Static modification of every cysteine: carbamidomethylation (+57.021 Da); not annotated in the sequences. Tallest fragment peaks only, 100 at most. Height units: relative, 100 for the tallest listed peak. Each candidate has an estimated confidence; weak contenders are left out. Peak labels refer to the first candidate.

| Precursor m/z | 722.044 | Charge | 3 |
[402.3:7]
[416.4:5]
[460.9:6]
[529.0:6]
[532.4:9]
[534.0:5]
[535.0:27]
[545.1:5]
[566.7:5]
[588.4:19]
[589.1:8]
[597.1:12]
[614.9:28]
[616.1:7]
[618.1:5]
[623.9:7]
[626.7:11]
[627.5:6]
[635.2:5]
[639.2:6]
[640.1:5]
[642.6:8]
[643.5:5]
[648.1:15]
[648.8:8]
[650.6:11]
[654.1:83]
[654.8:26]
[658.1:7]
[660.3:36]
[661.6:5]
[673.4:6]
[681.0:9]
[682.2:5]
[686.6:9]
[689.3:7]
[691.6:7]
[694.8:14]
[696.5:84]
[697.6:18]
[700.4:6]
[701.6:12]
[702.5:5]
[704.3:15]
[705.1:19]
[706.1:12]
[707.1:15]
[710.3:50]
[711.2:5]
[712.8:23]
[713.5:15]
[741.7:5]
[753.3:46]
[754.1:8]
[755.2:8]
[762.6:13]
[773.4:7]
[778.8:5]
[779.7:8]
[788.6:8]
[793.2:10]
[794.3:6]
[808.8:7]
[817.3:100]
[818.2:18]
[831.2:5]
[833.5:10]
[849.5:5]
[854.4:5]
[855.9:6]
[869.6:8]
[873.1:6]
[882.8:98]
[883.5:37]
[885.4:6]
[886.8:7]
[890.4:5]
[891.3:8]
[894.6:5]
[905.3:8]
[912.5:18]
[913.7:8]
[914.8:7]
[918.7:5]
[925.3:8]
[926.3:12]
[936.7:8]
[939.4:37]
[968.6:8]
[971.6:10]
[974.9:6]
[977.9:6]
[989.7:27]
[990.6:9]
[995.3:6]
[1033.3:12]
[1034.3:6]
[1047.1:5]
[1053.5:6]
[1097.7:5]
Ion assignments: 402.3: y4, 588.4: y5, 912.5: y8, 535.0: y9(2+), 614.9: y10(2+), 696.5: y11(2+), 753.3: y12(2+), 817.3: y13(2+), 882.8: y14(2+), 939.4: y15(2+), 989.7: y16(2+), 1033.3: y17(2+), 532.4: b5, 773.4: b7, 626.7: b10(2+) or y15(3+), 660.3: b6 or y16(3+)
ID: VSTLMQLYCRPNIWAVGR, probability 99%
Modifications: only the fixed ones
Monoisotopic mass: 2163.1081 Da
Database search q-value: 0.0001
From protein: FAD/NAD(P)-binding domain-containing protein (Tb07.5F10.130, Q57UR1)
Residues: 370-387

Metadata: Source species: Trypanosoma brucei brucei TREU927. Affinity-purified small subunit assembly intermediate of the Trypanosoma brucei mitochondrial ribosome was analysed by LC-MS/MS to inventory mitoribosomal proteins and maturation factors. The inventory supported a cryo-EM structure. No comparison groups are designed. The sample: strain: TREU927; material: affinity-purified mitoribosomal small subunit assembly intermediate. The digest was prepared with trypsin. Source instrument: LTQ Orbitrap Elite. Low-resolution MS/MS; allow 0.5 m/z on fragment masses.